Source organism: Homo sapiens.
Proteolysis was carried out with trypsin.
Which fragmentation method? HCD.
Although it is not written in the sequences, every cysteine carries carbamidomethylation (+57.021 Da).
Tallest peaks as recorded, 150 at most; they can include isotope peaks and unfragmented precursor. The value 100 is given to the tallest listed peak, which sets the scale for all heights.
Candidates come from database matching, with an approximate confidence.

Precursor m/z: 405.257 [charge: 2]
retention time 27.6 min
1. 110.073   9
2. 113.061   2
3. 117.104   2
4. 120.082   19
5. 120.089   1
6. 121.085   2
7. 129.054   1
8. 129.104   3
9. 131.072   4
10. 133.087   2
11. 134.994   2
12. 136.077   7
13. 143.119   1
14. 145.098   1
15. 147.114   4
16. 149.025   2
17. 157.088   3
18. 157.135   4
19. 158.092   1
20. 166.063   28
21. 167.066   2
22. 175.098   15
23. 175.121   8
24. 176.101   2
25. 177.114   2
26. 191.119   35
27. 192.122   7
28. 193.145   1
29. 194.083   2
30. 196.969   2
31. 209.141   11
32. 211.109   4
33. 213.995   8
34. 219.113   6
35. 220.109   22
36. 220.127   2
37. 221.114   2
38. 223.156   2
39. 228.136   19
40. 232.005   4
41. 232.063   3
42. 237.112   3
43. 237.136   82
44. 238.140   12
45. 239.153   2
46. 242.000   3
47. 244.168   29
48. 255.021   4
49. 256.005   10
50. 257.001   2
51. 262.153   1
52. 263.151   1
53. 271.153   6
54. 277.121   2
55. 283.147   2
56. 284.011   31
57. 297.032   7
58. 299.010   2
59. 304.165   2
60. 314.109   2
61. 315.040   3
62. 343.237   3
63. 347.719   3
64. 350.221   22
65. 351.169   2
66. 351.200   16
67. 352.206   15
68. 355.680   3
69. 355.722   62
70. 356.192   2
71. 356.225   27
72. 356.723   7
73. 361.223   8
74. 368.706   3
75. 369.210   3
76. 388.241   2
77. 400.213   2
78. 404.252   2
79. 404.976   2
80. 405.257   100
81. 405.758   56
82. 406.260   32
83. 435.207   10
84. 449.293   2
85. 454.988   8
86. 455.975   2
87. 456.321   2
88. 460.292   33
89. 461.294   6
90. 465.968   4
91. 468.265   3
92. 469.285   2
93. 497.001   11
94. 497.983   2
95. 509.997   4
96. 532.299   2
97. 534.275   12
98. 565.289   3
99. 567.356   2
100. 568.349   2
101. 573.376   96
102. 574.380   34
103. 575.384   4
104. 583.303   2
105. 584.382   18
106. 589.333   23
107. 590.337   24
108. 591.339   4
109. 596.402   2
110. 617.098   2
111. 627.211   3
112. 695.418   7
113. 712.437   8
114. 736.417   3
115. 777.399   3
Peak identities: 175.121 (y1 +R); 262.153 (y2 +S); 361.223 (y3 +V); 460.292 (y4 +V); 573.376 (y5 +L); 355.722 (y6^2 +H); 237.136 (b2 +VH); 350.221 (b3 +L); 449.293 (b4 +V); 209.141 (a2); 405.257 (parent^2); 110.073 (imm(H)); 238.140 (b2 iso1); 356.225 (y6^2 iso1); 356.723 (y6^2 iso2); 405.758 (parent^2 iso1); 406.260 (parent^2 iso2); 461.294 (y4 iso1); 574.380 (y5 iso1); 575.384 (y5 iso2)
Top hit: VHLVVSR
Assignment confidence: 0.99
Modified residues: none | Elemental formula: C36H64N12O9 | Monoisotopic mass: 808.4919 Da | Cleavages seen: 6 of 6 | Source protein: E3 ubiquitin-protein ligase LNX (LNX1, Q8TBB1) | Measured neutral mass: 808.499 Da